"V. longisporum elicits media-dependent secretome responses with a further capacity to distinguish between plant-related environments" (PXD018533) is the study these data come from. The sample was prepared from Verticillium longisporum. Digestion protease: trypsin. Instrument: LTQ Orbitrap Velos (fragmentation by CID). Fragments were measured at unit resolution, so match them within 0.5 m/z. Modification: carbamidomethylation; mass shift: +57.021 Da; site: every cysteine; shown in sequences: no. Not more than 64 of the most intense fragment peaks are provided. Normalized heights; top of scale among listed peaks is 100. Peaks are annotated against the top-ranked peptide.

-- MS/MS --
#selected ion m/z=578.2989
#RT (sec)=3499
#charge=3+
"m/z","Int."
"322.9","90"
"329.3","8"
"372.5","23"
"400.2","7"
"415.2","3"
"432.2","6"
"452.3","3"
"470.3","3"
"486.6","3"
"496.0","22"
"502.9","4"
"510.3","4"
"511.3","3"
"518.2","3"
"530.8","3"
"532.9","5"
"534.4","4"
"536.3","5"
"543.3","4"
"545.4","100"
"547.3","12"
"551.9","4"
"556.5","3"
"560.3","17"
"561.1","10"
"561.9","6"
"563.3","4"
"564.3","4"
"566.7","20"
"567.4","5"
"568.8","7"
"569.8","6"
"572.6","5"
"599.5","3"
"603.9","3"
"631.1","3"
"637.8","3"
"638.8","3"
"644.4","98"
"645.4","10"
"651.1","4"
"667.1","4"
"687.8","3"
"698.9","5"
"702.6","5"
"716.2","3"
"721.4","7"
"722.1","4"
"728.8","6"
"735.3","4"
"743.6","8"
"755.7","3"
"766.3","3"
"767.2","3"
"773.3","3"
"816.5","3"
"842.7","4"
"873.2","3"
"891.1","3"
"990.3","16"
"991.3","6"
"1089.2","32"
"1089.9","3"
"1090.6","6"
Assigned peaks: 329.3 y3 +PGR | 400.2 y4 +A | 547.3 y5 +F | 644.4 y6 +P | 322.9 y6²⁺ | 372.5 y7²⁺ +V | 990.3 b10 | 496.0 b10²⁺ | 1089.2 b11 +V | 545.4 b11²⁺ | 645.4 y6 13C | 991.3 b10 13C
Proposed peptides:
1. AAMDAGFNIVVPFAPGR (0.90)
Modifications: none
Formula: C79H121N21O21S
Calculated mass: 1731.8767 Da
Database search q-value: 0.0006